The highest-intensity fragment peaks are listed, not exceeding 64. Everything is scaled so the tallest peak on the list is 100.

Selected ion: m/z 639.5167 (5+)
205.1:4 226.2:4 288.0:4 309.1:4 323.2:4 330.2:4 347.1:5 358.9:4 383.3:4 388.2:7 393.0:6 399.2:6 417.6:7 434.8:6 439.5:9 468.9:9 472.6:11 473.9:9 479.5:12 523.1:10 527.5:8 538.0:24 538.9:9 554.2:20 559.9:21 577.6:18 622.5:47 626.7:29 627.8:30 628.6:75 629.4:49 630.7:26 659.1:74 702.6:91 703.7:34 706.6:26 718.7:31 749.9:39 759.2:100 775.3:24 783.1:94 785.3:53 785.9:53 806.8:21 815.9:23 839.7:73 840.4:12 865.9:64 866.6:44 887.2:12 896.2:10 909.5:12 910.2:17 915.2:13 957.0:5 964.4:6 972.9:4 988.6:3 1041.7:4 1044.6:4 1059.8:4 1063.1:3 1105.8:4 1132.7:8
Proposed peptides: {"NN[Deamidated]GGGHLNHSLFWELLSPNSEEKGTVVEK": "70%", "N[Deamidated]NGGGHLNHSLFWELLSPNSEEKGTVVEK": "15%"}
Too few site-determining ions to place the modification firmly.
Taxon: Staphylococcus aureus
Matched peaks, assuming the first:
ion	m/z
b6 or y15-H2O+++	538.0
b17+++	626.7
y12++ or b18+++	659.1
y13++	702.6
b13++	718.7
y14++	759.2
b14++	783.1
y15++	815.9
b15++	839.7
b16-H2O++	887.2
b16++	896.2
y17++	972.9

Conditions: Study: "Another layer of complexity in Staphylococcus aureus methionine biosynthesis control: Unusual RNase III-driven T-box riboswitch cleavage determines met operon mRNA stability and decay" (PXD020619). Source organism: Staphylococcus aureus subsp. aureus str. Newman. The sample: strain: Newman; material: cells; medium: chemically defined medium without methionine; treatment: methionine addition after methionine deprivation; dose: 10 mM methionine. Proteins were cut into peptides with trypsin. Fragment masses are of low resolution, good to about 0.5 m/z.